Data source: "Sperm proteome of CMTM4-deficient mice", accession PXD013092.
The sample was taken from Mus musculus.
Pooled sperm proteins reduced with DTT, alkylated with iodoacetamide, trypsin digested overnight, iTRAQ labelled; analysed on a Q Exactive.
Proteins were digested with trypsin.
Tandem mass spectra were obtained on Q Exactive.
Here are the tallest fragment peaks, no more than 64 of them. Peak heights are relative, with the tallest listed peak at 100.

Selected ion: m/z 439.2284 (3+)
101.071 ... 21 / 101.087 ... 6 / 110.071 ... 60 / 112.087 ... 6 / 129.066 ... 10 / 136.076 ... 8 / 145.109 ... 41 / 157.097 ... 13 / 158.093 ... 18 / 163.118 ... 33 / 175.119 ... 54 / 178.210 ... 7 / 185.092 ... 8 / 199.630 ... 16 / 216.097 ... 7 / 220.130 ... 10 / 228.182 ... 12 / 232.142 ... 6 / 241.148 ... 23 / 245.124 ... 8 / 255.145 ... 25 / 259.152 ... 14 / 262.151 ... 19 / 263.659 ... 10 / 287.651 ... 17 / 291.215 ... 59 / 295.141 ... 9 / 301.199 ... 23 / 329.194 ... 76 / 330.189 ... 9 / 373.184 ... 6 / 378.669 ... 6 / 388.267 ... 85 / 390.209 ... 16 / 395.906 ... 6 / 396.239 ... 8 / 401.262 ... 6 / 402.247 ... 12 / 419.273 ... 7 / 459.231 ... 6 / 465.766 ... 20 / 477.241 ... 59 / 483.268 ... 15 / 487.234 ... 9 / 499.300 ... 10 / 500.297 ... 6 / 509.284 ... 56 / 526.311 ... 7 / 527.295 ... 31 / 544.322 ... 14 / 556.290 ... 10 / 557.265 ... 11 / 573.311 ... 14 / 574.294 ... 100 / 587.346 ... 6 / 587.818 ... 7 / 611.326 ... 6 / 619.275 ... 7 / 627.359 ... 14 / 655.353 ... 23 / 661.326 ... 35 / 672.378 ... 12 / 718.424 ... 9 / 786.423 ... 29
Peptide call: (+144.10)-PSPTQSPSQSR
Confidence: very strong, 99%
Molecular formula: C51[13C]3H90N17[15N]O20 | Share of listed intensity explained: 52% | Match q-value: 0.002 | Protein: Alpha-N-acetylgalactosaminide alpha-2,6-sialyltransferase 2 (St6galnac2, C0J8I2) | Protein positions: 10-20 | Measured neutral mass: 1314.663 Da | Specificity: one end was not made by the enzyme | Residues whose order the peaks leave open: P1-S2, P3-T4
Interpreted peaks: {"immonium Q": 101.071, "immonium R-NH3": 112.087, "whole tag": 145.109, "int(SP-CO)": 157.097, "y1-NH3": 158.093, "y1": 175.119, "int(SP)": 185.092, "int(QS)": 216.097, "y2-NH3": 245.124, "y2": 262.151, "y5^2+": 287.651, "a2": 301.199, "b2": 329.194, "y3-NH3": 373.184, "y3": 390.209, "y4-H2O": 459.231, "y4": 477.241, "a4": 499.300, "b4-H2O": 509.284, "b4": 527.295, "y5-NH3": 557.265, "y5": 574.294, "a5": 627.359, "b5": 655.353, "y6": 661.326}